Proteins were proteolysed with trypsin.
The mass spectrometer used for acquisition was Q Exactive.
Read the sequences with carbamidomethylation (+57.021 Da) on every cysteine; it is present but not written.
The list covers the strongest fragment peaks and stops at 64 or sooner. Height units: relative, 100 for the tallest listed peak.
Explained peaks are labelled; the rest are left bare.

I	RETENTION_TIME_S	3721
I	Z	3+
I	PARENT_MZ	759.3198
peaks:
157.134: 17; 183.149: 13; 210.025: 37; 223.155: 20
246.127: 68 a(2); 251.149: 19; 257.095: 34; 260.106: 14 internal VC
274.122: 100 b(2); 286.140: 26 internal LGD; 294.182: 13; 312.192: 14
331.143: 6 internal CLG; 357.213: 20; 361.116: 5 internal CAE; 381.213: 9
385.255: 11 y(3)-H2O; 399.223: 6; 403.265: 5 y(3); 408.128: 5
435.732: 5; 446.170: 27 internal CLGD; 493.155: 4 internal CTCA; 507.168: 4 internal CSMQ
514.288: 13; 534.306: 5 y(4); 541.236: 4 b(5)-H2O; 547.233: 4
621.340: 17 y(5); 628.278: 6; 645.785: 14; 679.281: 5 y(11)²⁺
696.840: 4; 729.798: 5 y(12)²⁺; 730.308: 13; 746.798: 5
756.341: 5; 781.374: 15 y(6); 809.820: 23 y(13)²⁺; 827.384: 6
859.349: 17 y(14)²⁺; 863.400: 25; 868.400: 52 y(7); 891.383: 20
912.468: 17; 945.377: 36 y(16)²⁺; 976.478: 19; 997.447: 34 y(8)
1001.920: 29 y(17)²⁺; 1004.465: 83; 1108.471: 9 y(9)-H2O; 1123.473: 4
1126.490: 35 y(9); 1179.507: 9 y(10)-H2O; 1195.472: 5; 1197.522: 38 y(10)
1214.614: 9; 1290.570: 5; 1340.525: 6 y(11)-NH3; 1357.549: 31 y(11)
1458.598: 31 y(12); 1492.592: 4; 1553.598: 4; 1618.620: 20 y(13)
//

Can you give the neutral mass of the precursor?
2274.938 Da [(m/z − 1.00728) × 3].

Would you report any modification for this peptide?
No modification to report.

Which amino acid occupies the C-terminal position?
Lysine, symbol K.

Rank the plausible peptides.
  LCLGDVCTCAEESCSMQKK	very strong, 99%

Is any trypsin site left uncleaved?
Uncut after K18; total 1.

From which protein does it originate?
Complement C3 (LOC106595495, A0A1S3QRL5), residues 1504 to 1522; number of other genes with the same peptide: 2.

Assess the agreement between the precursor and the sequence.
Using the theoretical m/z of 759.3210, one obtains an error of -1.6 ppm.